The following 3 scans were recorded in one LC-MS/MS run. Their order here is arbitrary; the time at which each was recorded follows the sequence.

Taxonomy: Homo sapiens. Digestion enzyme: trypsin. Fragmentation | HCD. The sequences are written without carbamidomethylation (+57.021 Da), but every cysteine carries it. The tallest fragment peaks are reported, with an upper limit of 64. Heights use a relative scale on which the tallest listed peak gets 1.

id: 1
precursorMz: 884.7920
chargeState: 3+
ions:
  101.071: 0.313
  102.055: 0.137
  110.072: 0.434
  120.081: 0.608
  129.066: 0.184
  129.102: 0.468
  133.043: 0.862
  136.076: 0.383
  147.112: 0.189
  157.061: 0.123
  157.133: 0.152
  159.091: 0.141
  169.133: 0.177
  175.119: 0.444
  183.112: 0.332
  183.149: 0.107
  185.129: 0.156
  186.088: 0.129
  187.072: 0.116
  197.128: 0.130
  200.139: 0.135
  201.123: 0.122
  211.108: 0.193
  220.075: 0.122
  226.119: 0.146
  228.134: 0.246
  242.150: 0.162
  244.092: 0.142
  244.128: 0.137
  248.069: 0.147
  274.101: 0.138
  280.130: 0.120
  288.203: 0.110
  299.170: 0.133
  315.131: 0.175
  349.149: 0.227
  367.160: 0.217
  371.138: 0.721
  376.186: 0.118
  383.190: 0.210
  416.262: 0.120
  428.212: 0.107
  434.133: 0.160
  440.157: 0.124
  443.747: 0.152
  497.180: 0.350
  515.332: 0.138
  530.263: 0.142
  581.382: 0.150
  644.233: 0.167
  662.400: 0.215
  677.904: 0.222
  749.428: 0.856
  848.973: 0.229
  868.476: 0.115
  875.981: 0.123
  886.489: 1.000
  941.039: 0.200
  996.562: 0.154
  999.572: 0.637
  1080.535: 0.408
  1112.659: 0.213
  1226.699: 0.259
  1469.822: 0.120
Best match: (pyro)-QVCSGEQLANLDKNILHSFVQLR, almost certain, 99%
Peak assignments:
y1	175.119
y2	288.203
y3	416.262
y4	515.332
y5	662.400
y6	749.428
y7	886.489
y7²⁺	443.747
y8	999.572
y9	1112.659
y10	1226.699
y11²⁺	677.904
y12	1469.822
y14²⁺	848.973
y16²⁺	941.039
b2	211.108
b3	371.138
b6	644.233
y7-H2O	868.476
y15-NH3²⁺	875.981
y17-NH3²⁺	996.562
b4-H2O	440.157
b5-H2O	497.180
a2	183.112
int. LA-CO	157.133
int. LA	185.129
int. AN	186.088
int. GE	187.072
int. NL-CO	200.139
int. CS-CO	220.075
int. NL	228.134
int. QL	242.150
int. DK	244.128
int. CS	248.069
int. SGE	274.101
int. LAN	299.170
int. GEQ	315.131
int. GEQL	428.212
int. CSGE	434.133
imm Q	101.071
imm E	102.055
imm H	110.072
imm F	120.081
imm C(cam)	133.043
Elution time: 217.8 minutes

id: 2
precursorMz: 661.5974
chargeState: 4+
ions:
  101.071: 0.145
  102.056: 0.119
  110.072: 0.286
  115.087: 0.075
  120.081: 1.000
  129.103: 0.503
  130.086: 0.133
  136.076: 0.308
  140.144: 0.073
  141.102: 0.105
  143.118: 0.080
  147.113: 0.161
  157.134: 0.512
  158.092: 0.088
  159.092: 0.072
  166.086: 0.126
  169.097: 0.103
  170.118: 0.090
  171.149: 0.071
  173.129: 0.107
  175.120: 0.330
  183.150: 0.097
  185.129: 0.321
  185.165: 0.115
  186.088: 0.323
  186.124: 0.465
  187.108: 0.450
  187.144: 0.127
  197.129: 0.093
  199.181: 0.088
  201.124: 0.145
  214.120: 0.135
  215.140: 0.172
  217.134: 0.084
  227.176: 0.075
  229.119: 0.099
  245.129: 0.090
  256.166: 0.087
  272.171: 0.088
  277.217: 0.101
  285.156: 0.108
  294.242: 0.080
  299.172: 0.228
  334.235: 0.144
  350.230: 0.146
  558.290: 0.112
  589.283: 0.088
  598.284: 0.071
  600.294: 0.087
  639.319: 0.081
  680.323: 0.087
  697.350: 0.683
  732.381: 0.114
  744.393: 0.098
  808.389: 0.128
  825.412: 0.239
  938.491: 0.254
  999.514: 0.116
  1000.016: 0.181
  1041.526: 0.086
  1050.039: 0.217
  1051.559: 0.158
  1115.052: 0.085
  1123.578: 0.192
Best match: IANVFTNAFRYGHTLIQPFMFR, almost certain, 99%
Peak assignments:
y1	175.120
y4	600.294
y5	697.350
y6	825.412
y7	938.491
y16²⁺	999.514
y17²⁺	1050.039
y18²⁺	1123.578
b2	185.129
b3	299.172
y1-NH3	158.092
y5-NH3	680.323
y6-NH3	808.389
y17-NH3²⁺	1041.526
y18-NH3²⁺	1115.052
a2	157.134
int. AN	186.088
int. NV-CO	186.124
int. TL-CO	187.144
int. TL-H2O	197.129
int. LI-CO	199.181
int. NV	214.120
int. TL	215.140
int. PF-CO	217.134
int. LI	227.176
int. PF	245.129
int. ANV	285.156
imm Q	101.071
imm H	110.072
imm F	120.081
imm Y	136.076
y16²⁺ M+1	1000.016
Elution time: 219.9 minutes

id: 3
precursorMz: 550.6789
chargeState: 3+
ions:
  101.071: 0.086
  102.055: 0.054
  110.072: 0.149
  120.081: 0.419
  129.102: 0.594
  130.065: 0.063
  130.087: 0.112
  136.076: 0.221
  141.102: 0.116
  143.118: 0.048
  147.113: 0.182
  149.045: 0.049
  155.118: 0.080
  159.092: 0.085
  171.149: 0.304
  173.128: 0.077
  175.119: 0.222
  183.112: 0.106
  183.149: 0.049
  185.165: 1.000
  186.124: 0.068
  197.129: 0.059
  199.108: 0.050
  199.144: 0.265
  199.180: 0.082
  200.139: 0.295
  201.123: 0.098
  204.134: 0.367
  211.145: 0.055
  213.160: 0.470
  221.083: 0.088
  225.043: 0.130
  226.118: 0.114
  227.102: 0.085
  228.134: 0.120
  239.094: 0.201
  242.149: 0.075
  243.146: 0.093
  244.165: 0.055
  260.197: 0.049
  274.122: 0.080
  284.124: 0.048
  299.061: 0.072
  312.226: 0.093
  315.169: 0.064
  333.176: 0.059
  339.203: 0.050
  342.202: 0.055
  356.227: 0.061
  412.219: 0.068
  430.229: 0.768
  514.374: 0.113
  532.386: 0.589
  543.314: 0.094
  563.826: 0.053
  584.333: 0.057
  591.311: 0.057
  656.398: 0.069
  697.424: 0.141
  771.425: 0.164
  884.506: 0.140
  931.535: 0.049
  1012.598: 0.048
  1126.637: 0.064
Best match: LVVVLNKIDLLPEGK, almost certain, 99%
Peak assignments:
y1	147.113
y2	204.134
y3	333.176
y4	430.229
y5	543.314
y6	656.398
y7	771.425
y8	884.506
y9	1012.598
y10	1126.637
y10²⁺	563.826
b2	213.160
b3	312.226
y1-H2O	129.102
y1-NH3	130.087
y2-H2O	186.124
y3-H2O	315.169
y4-H2O	412.219
a2	185.165
int. PEG	284.124
int. IDL	342.202
int. LNK	356.227
imm E	102.055
Elution time: 153.7 minutes